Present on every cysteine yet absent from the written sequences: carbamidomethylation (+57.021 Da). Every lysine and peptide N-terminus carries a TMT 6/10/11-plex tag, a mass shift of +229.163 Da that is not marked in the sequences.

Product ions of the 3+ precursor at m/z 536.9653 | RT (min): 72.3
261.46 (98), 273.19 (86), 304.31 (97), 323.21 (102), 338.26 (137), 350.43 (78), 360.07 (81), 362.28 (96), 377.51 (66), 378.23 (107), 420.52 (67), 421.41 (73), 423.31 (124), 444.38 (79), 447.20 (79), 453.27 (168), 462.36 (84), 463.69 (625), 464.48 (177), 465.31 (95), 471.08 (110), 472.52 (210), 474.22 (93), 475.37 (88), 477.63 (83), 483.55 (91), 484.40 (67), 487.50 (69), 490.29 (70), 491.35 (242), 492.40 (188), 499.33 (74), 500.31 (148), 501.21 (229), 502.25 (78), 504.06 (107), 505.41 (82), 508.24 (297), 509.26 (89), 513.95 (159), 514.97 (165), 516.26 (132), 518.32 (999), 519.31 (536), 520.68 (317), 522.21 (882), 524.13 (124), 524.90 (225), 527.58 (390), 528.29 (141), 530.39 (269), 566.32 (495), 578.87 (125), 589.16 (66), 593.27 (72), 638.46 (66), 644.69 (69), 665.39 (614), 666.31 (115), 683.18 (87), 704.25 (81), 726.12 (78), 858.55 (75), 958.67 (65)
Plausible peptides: {"LASEGASVVIDYR": 0.90}
Error: +1.2 ppm
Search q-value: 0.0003
Protein match: 3-oxoacyl-(Acyl-carrier protein) reductase (dhg2, Q8KPV3)
Labelled peaks:
mz,ion
338.26,y2
423.31,b7^2
453.27,y3
463.69,b8-H2O^2
490.29,y9^2
522.21,b9^2
566.32,y4
578.87,b10^2
665.39,y5
666.31,y5 isotope

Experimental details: The specimen is from Synechococcus elongatus PCC 7942 = FACHB-805. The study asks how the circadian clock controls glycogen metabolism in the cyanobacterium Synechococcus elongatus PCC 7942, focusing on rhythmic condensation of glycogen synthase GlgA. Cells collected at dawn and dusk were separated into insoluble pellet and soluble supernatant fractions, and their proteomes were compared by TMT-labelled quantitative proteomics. The sample: strain: PCC 7942; time: dawn; extract: insoluble pellet fraction. The sample was digested using trypsin. Setup: Orbitrap Fusion Lumos, CID. Fragment masses are of low resolution, good to about 0.5 m/z.